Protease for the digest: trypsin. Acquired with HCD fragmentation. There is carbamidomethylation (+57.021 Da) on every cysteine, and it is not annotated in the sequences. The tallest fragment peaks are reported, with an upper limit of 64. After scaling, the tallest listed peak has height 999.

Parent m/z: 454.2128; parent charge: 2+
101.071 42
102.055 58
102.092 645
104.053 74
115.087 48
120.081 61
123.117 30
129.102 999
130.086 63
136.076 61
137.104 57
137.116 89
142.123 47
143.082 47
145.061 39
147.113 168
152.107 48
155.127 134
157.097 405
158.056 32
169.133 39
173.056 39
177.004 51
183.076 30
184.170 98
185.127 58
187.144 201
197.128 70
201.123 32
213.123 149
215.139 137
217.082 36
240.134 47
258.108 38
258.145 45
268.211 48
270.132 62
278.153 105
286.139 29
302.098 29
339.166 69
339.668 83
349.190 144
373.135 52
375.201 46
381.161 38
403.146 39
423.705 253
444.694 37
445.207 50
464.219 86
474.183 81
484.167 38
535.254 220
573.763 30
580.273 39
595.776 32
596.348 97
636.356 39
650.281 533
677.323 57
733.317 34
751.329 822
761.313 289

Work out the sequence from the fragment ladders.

From precursor m/z 454.2128 and charge 2+, the neutral mass comes to 906.411 Da.

In the y series, reading runs from the C-terminus and begins at water plus a proton (19.018):
y1 147.113: +128.095 = K
y2 278.153: +131.040 = M
y3 349.190: +71.037 = A
y4 464.219: +115.029 = D
y5 535.254: +71.035 = A
y6 650.281: +115.027 = D
y7 751.329: +101.048 = T
Between the last y ion and the whole peptide (MH+): 156.09 = a mass that would fit R, or G + V

Beginning at a proton (1.007), read the b ions from the N-terminus:
b? 157.097: +156.090 = a mass that would fit R, or G + V
b? 258.145: +101.048 = T
b? 761.313: +503.168 = an open gap
Delta mass, final b ion to full peptide (MH+ minus water): 128.09 = K

Putting the steps together: [156.090 Da]TDADAMK. This is not a full sequence.

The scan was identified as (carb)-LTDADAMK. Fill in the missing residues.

- (carb)-L: calculated 156.090, observed 156.090
Calculated mass 906.412 Da; observed 906.411 Da.

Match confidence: 0.99
Ions assigned:
a1: 129.102
y7: 751.329
y6: 650.281
b1: 157.097
b7: 761.313
y5: 535.254
y1: 147.113
y3: 349.190
y2: 278.153
y4: 464.219
M immonium: 104.053
y1-NH3: 130.086
internal DADA: 373.135
precursor-H2O^2: 445.207
b2-H2O: 240.134
b2: 258.145
internal TDAD: 403.146
internal ADA: 258.108
internal TD: 217.082
y7-H2O: 733.317
internal DAD: 302.098